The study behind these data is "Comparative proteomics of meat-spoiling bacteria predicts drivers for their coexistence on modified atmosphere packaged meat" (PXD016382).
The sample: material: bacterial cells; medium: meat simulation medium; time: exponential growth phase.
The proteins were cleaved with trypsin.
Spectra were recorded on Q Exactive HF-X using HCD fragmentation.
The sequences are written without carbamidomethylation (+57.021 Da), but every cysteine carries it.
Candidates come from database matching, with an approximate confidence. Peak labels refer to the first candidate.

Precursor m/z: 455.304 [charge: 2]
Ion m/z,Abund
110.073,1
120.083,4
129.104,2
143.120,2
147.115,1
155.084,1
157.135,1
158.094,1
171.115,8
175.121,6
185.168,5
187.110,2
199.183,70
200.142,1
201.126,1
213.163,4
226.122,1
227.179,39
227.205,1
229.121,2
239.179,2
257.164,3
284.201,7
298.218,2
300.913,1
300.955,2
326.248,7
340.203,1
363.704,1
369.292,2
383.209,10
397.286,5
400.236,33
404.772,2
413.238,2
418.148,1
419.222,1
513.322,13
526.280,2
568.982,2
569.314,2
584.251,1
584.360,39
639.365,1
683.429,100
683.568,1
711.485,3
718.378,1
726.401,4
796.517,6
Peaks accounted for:
- y1, 175.121
- y4, 400.236
- y5, 513.322
- y5++, 257.164
- y6, 584.360
- y7, 683.429
- y8, 796.517
- b2, 227.179
- b3, 326.248
- b4, 397.286
- y1-NH3, 158.094
- y4-NH3, 383.209
- a2, 199.183
- a4, 369.292
- VA-CO internal, 143.120
- PG internal, 155.084
- VA internal, 171.115
- IV-CO internal, 185.168
- IV internal, 213.163
- PGA internal, 226.122
- IVA internal, 284.201
Matches:
1. IIVALPGAR	almost certain, 99%
Modified residues: none
Elemental formula: C42H76N12O10
Bond coverage: 6 of 8
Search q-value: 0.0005
Protein: Phenylalanine--tRNA ligase beta subunit (pheT, A0AAW8RFV6)
Position in protein: 94-102
Measured neutral mass: 908.593 Da